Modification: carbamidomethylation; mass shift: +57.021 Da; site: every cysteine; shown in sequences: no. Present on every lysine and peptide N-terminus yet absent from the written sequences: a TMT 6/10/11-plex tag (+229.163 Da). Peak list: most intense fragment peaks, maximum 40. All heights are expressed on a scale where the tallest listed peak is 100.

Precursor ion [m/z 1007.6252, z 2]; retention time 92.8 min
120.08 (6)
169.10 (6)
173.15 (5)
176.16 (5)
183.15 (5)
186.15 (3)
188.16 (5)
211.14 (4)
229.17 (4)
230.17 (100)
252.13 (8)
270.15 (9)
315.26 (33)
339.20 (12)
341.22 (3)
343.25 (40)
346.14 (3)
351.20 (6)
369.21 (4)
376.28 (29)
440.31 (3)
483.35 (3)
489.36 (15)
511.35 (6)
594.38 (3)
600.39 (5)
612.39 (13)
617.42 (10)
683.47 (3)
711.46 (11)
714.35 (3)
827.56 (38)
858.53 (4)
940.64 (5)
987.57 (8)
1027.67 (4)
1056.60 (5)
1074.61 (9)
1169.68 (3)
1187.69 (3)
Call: LPATVFESLPLQIK - very high, 99%
Modifications: only the fixed ones | Chemical formula: C90[13C]8H162N18[15N]2O24 | Explained intensity: 92% | Source protein: Type II inositol 3,4-bisphosphate 4-phosphatase (Inpp4b, Q6P1Y8) | Position in protein: 707-720
Peak identities: 120.08 F immonium, 169.10 int(PA), 183.15 int(LP-CO), 211.14 int(LP), 230.17 cleaved tag, 252.13 int(PAT-H2O), 270.15 int(PAT), 315.26 a1, 339.20 int(PLQ), 343.25 b1, 369.21 int(PATV), 376.28 y1, 440.31 b2, 483.35 a3, 489.36 y2, 511.35 b3, 594.38 b4-H2O, 600.39 y3-NH3, 612.39 b4, 617.42 y3, 683.47 a5, 711.46 b5, 827.56 y5, 858.53 b6, 940.64 y6, 987.57 b7, 1027.67 y7, 1056.60 b8-H2O, 1074.61 b8, 1169.68 b9-H2O, 1187.69 b9

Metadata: The sample was taken from Mus musculus. Digestion: trypsin. The mass spectrometer used for acquisition was Q Exactive HF.